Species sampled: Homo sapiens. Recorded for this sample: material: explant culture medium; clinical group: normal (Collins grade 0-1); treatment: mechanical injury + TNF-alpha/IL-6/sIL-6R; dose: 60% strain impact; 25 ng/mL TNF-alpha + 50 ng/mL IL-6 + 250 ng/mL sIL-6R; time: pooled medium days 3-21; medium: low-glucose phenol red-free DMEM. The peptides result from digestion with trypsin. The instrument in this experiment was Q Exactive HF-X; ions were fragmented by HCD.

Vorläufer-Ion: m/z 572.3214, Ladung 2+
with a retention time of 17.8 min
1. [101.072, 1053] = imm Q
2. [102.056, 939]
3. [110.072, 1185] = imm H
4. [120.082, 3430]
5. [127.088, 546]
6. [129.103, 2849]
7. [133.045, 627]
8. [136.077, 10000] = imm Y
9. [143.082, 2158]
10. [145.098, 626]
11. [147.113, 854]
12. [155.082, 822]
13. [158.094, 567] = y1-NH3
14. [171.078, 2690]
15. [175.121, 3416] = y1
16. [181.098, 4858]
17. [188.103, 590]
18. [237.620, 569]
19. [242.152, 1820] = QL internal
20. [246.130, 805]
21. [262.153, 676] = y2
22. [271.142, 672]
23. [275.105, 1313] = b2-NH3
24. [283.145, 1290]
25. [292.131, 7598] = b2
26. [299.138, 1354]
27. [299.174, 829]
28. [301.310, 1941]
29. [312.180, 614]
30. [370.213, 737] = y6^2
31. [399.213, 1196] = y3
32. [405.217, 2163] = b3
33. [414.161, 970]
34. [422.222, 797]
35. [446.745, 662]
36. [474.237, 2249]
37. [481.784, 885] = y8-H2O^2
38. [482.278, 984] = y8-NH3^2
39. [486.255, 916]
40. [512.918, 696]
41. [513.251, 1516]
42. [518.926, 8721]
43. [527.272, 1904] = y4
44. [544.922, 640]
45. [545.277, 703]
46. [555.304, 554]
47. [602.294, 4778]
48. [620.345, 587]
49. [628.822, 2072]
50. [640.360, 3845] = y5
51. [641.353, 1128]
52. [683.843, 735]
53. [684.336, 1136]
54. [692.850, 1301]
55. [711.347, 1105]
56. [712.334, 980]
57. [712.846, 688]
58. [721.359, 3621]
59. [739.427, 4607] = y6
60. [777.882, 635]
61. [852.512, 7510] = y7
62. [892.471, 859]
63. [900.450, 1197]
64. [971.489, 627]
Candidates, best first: {"YQLVLQHSR": "99%"}
Chemical formula: C51H82N16O14 | Mass error: +7.5 ppm | Bond coverage: 7 of 8 | Protein's organism: Homo sapiens | Measured neutral mass: 1142.628 Da | Peptide ends: one end was not made by the enzyme